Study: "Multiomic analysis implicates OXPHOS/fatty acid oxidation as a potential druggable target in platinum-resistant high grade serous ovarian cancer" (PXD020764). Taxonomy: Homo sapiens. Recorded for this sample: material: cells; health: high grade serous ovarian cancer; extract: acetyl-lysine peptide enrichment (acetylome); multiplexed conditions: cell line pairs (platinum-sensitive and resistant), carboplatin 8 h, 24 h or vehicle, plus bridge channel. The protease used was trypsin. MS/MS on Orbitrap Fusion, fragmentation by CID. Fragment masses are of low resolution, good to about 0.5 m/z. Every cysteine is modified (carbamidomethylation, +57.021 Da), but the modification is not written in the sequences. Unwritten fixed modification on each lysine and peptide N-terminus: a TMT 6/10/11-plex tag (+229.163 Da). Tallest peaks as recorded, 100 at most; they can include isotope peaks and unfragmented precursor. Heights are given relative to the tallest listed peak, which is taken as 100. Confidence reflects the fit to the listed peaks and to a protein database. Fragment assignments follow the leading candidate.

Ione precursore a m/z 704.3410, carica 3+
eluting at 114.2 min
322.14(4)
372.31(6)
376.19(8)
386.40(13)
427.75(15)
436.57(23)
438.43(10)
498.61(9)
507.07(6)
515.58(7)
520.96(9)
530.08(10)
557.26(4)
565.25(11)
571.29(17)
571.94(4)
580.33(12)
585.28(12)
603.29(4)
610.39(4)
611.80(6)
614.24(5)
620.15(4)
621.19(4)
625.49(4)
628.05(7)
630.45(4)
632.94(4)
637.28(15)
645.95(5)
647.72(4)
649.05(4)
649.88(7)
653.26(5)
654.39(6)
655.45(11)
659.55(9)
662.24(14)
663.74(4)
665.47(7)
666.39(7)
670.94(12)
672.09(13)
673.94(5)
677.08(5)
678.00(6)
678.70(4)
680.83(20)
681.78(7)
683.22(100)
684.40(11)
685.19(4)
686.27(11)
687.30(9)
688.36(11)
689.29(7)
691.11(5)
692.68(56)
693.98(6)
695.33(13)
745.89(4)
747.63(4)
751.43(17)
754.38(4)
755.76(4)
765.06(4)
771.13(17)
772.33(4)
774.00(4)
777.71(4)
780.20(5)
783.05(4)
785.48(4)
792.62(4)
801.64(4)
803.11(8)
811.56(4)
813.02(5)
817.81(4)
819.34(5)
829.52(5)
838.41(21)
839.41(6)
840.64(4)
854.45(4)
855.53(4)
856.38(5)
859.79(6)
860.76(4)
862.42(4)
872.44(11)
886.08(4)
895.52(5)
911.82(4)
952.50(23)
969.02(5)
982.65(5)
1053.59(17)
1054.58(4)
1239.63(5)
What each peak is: {"952.50": "y7", "838.41": "y6", "680.83": "b9^2", "571.29": "b7-H2O^2", "1053.59": "y8", "751.43": "y5", "637.28": "b8^2", "672.09": "b9-H2O^2", "386.40": "b4^2", "585.28": "b3", "670.94": "y10^2", "580.33": "b7^2", "872.44": "b5", "565.25": "y4", "530.08": "b6^2", "438.43": "b2", "376.19": "y5^2", "839.41": "y6 M+1", "1239.63": "y9", "322.14": "y2", "1054.58": "y8 M+1"}
Putative peptide: AHFWTWTNSWENFR
Confidence: 99%
PTMs: only the fixed ones
Calculated mass: 2110.0012 Da
Error: -0.0 ppm
Intensity explained: 29%
Bond coverage: 10 of 13
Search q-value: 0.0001
Neutral mass: 2110.001 Da
Residues whose order the peaks leave open: A1-H2, E11-N12, F13-R14